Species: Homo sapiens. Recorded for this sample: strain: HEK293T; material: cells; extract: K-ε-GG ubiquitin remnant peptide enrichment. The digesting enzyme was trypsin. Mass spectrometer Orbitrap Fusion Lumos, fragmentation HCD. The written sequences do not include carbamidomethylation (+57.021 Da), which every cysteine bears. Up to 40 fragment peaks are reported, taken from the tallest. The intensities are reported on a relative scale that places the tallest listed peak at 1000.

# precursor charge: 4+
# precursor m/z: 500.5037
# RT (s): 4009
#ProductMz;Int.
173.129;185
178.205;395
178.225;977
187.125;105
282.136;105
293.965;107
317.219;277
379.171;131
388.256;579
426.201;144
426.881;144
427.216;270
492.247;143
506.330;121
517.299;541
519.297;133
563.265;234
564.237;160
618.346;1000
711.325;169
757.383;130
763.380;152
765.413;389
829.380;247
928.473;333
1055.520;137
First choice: QSVEHFTK(gg)YFTEAGLK - fairly confident, 90%
Chemical formula: C91H135N23O28
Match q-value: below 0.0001
Neutral mass: 1997.986 Da
Order not fixed by the main ion series: Q1-T7, G14-K16
Peak identities: [(282.14, "b_5-H2O++"), (317.22, "y_3"), (388.26, "y_4"), (426.20, "b_4-H2O"), (517.30, "y_5"), (564.24, "b_5-NH3"), (618.35, "y_6"), (765.41, "y_7"), (829.38, "b_7"), (928.47, "y_8")]